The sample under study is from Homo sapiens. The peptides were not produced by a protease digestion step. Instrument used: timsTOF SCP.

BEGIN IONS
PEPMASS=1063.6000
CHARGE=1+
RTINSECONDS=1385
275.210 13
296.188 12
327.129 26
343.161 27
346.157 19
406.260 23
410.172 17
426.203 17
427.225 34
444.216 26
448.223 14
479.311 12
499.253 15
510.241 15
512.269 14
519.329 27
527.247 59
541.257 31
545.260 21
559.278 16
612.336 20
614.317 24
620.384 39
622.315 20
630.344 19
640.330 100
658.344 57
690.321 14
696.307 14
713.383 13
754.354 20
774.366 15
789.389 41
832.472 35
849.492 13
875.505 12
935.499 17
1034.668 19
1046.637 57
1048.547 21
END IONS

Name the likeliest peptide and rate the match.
{"VDQTTLMKK": "confident"}

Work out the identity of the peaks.
mz,ion
275.21,y2
343.16,b3
426.20,b4-H2O
444.22,b4
519.33,y4
527.25,b5-H2O
545.26,b5
620.38,y5
630.34,a6
640.33,b6-H2O
658.34,b6
789.39,b7
832.47,y7-NH3
849.49,y7

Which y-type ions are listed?
y2, y4, y5 and y7.

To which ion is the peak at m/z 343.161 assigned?
The m/z 343.161 peak is b3, meaning the first 3 residues (VDQ), charge 1+.